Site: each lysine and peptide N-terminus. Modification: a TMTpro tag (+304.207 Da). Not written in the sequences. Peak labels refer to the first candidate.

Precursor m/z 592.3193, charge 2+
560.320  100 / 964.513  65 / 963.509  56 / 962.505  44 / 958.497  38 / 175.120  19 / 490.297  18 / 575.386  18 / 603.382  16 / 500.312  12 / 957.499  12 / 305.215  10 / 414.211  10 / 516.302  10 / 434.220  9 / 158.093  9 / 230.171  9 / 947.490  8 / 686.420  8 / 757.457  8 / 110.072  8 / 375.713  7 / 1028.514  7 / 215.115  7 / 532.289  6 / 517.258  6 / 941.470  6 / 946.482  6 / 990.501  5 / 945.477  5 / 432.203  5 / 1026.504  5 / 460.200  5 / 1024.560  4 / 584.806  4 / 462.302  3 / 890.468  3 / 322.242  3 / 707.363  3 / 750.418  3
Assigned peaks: y1 175.120, y4 434.220, b2 490.297, b3 603.382, b4 750.418, y1-NH3 158.093, y2-NH3 215.115, y5-CH4SO 517.258, b4-CH4SO 686.420, b5-CH4SO 757.457, a2 462.302, a3 575.386, p-CH4SO++ 560.320, cleaved tag 305.215
Candidate: GQIM(+15.99)AMGR (99%)
Mods: oxidation on M4; Formula: C42[13C]7H87N13[15N]2O14S2; Theoretical neutral mass: 1182.6174 Da; Precursor mass error: +5.6 ppm; Intensity explained: 40%; Bonds covered: 4 of 7; Measured neutral mass: 1182.624 Da; Order not shown by the fragments: G1-Q2, A5-G7

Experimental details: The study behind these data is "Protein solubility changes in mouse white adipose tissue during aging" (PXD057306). organism=Mus musculus. Conditions of this sample: run type: fraction series; material: white adipose tissue; fraction: basic pH reverse phase fraction 34. The sample was digested using trypsin. Instrument: Q Exactive HF, HCD.